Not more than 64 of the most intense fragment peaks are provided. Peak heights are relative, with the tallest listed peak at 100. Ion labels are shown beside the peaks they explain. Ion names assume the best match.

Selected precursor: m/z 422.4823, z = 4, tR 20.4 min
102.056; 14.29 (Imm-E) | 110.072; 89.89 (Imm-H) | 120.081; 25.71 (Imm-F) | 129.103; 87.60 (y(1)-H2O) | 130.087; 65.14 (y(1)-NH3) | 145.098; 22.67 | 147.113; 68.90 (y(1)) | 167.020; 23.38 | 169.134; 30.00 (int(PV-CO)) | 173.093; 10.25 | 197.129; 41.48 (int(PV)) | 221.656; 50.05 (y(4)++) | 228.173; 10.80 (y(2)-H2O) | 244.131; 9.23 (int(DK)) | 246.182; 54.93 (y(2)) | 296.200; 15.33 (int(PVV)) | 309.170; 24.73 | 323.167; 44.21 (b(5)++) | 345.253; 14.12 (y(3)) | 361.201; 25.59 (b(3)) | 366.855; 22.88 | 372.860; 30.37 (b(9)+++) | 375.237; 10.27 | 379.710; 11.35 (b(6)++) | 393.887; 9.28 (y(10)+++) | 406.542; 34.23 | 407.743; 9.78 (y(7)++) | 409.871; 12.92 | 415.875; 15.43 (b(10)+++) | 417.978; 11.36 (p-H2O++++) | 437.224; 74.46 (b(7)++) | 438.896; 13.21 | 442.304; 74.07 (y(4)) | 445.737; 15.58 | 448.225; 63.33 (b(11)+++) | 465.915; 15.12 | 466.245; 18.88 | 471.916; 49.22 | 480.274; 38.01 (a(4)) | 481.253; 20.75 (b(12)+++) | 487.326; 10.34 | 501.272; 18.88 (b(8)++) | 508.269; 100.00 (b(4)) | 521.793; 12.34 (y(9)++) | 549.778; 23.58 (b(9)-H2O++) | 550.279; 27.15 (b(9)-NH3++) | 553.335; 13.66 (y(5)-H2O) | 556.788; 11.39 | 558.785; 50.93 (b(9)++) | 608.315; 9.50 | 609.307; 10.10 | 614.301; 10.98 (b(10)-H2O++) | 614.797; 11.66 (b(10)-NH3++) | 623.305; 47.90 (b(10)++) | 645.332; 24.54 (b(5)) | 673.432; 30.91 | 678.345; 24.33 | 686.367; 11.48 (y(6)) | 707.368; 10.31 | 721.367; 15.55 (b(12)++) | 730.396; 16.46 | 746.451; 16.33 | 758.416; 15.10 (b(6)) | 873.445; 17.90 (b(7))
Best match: RFGFHLDKDEPVVK [99%]
Modifications: none
Matched intensity: 77%
Cleavages seen: 11 of 13
Taxon: Nitratidesulfovibrio vulgaris
Neutral mass: 1685.900 Da
Order not fixed by the main ion series: R1-G3

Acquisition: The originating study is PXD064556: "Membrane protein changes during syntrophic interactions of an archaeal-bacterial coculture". The study's record names Nitratidesulfovibrio vulgaris str. Hildenborough and Methanococcus maripaludis S2. Recorded for this sample: material: whole cells; medium: CCMA medium, anaerobic, 37 °C; time: stationary phase. Protease used: trypsin. Data were collected with HCD fragmentation on Orbitrap Exploris 480.